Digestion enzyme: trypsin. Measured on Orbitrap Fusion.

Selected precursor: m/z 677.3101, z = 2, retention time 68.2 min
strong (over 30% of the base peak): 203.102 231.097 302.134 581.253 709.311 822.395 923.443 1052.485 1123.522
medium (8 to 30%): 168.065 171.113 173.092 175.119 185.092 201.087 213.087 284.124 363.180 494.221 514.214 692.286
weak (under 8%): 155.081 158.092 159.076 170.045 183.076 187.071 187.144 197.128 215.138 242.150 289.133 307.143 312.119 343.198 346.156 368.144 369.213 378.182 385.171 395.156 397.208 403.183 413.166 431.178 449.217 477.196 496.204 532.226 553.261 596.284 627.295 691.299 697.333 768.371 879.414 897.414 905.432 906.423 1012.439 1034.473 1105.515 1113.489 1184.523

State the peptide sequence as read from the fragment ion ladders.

The neutral mass of the precursor (m/z 677.3101, 2+) is 1352.606 Da.

y ions, from the C-terminus, starting at water plus a proton (19.018):
y1 175.119: +156.101 = R
y3 363.180: +188.061 = possibly G + M, or S + T (order not shown)
y4 494.221: +131.041 = M
y5 581.253: +87.032 = S
y6 709.311: +128.058 = Q
y7 822.395: +113.084 = L/I
y8 923.443: +101.048 = T
y9 1052.485: +129.042 = E
y10 1123.522: +71.037 = A
Interval from the last y ion to the full peptide (MH+): 230.09 = possibly E + T, or M + V (order not shown)

b series, reading in from the N-terminus, initial value a proton (1.007):
b2 231.097: +230.090 = possibly E + T, or M + V (order not shown)
b3 302.134: +71.037 = A
b4 431.178: +129.044 = E
b5 532.226: +101.048 = T

From these steps alone: (230.090 Da)AETLQSM(188.061 Da)R. Any L could be I.

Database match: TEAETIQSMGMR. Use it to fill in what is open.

TE weighs 230.090, for the gap of 230.090.
GM weighs 188.062, for the gap of 188.061.
Its calculated mass is 1352.606 Da, and the precursor gives 1352.606.

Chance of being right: 99%
Assigned peaks: y1-NH3 at 158.09, EA-CO internal at 173.09, y1 at 175.12, EA-H2O internal at 183.08, TI-CO internal at 187.14, TI-H2O internal at 197.13, EA internal at 201.09, a2 at 203.10, b2-H2O at 213.09, TI internal at 215.14, b2 at 231.10, b3-H2O at 284.12, y2-NH3 at 289.13, b3 at 302.13, y3-NH3 at 346.16, y3 at 363.18, a4 at 403.18, b4-H2O at 413.17, b4 at 431.18, y4-NH3 at 477.20, y4 at 494.22, b5-H2O at 514.21, b5 at 532.23, y10-H2O++ at 553.26, y5 at 581.25, b6-H2O at 627.30, y6-H2O at 691.30, y6-NH3 at 692.29, y6 at 709.31, y7 at 822.40, y8-H2O at 905.43, y8-NH3 at 906.42, y8 at 923.44, y9-H2O at 1034.47, y9 at 1052.49, y10-H2O at 1105.52, y10 at 1123.52
Probably mixed in: GIATDEATFAAC[Carbamidomethyl]K/2 at m/z 677.82, with b2 at 171.11, b3 at 242.15, y2 at 307.14, b4 at 343.20, y3 at 378.18, y4 at 449.22, y5 at 596.28, y6 at 697.33, y7 at 768.37, y8 at 897.41, y9 at 1012.44, y10 at 1113.49, y11 at 1184.52